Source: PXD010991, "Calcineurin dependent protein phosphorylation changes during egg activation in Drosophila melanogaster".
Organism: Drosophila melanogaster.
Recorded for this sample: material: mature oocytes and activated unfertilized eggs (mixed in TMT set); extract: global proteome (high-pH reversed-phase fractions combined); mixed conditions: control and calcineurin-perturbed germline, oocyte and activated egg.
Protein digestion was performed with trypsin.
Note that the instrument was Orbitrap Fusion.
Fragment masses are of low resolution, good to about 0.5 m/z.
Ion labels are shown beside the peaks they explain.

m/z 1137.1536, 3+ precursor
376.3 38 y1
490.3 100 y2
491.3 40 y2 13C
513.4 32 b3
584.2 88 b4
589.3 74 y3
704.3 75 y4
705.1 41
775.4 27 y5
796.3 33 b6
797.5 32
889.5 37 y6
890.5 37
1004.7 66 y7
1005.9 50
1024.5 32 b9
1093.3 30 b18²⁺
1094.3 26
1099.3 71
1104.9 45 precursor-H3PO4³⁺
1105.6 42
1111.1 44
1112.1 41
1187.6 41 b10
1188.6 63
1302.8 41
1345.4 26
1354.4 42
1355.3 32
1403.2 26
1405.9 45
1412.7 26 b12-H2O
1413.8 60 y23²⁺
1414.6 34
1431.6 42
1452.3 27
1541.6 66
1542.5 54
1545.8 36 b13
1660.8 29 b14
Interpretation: (+229.16)-VPSAPDGGNYNEDDEDS(+79.97)NGYDNADVNK(+229.16)
Reliability: 98%
Other candidates: none
Calculated monoisotopic mass: 3408.4309 Da
Precursor mass error: +2.4 ppm
Matched intensity: 51%
Bond coverage: 15 of 26
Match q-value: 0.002
Neutral mass: 3408.439 Da